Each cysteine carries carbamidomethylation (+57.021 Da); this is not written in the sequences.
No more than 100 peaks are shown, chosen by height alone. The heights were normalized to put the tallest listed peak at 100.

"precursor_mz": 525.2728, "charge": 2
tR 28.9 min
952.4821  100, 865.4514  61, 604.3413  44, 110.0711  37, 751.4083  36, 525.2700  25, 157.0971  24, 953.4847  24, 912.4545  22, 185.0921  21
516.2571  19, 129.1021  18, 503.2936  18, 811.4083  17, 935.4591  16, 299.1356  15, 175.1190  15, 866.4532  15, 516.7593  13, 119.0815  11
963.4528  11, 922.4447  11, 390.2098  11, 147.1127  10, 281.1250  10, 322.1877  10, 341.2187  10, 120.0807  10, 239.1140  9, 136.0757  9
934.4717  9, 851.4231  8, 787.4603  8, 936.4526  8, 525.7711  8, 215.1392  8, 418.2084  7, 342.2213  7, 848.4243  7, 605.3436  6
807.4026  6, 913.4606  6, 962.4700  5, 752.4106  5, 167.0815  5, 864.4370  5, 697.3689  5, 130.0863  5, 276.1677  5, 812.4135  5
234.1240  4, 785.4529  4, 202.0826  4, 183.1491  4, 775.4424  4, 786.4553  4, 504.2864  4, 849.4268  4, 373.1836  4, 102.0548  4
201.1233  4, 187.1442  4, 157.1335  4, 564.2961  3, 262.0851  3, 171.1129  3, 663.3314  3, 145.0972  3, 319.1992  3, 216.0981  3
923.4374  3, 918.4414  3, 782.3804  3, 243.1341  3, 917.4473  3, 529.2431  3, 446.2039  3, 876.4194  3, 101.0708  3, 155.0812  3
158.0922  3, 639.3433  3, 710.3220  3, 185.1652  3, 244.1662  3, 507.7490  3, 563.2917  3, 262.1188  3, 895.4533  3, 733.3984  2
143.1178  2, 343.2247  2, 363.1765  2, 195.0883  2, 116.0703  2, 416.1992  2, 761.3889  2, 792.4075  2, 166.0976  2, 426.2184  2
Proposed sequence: PSNFTINTR, 99%
Modified residues: none | Formula: C45H72N14O15 | Calculated monoisotopic mass: 1048.5302 Da | Explained intensity: 58% | Backbone bonds with an ion: 8 of 8 | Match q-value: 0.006 | Order not fixed by the main ion series: none
Fragment annotation: 120.0807 is immonium F | 157.0971 is a2 | 158.0922 is y1-NH3 | 167.0815 is b2-H2O | 175.1190 is y1 | 185.0921 is b2 | 187.1442 is internal-TI-CO | 202.0826 is internal-SN | 215.1392 is internal-TI | 216.0981 is internal-NT | 234.1240 is internal-NF-CO | 262.1188 is internal-NF | 276.1677 is y2 | 281.1250 is b3-H2O | 299.1356 is b3 | 373.1836 is y3-NH3 | 390.2098 is y3 | 418.2084 is a4 | 446.2039 is b4 | 503.2936 is y4 | 525.2700 is p^2+ | 525.7711 is p^2+ M+1 | 529.2431 is b5-H2O | 604.3413 is y5 | 605.3436 is y5 M+1 | 733.3984 is y6-H2O | 751.4083 is y6 | 752.4106 is y6 M+1 | 848.4243 is y7-NH3 | 849.4268 is y7-NH3 M+1 | 865.4514 is y7 | 866.4532 is y7 M+1 | 934.4717 is y8-H2O | 935.4591 is y8-NH3 | 952.4821 is y8 | 953.4847 is y8 M+1

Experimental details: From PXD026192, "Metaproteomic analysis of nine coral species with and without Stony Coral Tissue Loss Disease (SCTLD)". Sample conditions: organism: Meandrina meandrites; material: coral nubbin (tissue with skeleton). Digest: trypsin. The mass spectrometer used for acquisition was Orbitrap Fusion Lumos.